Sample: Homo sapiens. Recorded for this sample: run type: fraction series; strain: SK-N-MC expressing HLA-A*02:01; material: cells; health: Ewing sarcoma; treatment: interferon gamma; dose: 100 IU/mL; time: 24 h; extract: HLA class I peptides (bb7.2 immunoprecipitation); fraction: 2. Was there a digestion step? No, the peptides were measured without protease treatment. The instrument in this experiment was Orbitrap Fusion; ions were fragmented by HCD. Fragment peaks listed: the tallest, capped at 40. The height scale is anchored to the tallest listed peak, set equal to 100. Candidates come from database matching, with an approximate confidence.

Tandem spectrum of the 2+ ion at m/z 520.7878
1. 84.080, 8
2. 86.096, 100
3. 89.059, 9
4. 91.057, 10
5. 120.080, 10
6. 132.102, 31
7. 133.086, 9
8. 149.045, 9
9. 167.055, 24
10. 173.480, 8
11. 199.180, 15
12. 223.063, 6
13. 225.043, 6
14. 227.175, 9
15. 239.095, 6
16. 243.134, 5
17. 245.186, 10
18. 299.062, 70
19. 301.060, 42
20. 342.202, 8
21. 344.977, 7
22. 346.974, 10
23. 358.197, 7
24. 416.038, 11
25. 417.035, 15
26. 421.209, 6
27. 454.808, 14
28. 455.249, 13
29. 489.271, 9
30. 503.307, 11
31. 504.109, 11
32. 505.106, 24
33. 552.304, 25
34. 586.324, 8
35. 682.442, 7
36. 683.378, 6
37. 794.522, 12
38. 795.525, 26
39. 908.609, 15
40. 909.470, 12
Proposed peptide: LLDPLMPEL (0.60) / IIDQVNPEL (0.35)
Different peptides fit this precursor.
Neutral mass: 1039.561 Da
Fragment annotation for the leading candidate: [(132.102, "y1"), (358.197, "y3"), (227.175, "b2"), (342.202, "b3"), (683.378, "b6"), (909.470, "b8"), (243.134, "y2-H2O"), (199.180, "a2"), (86.096, "immonium L/I")]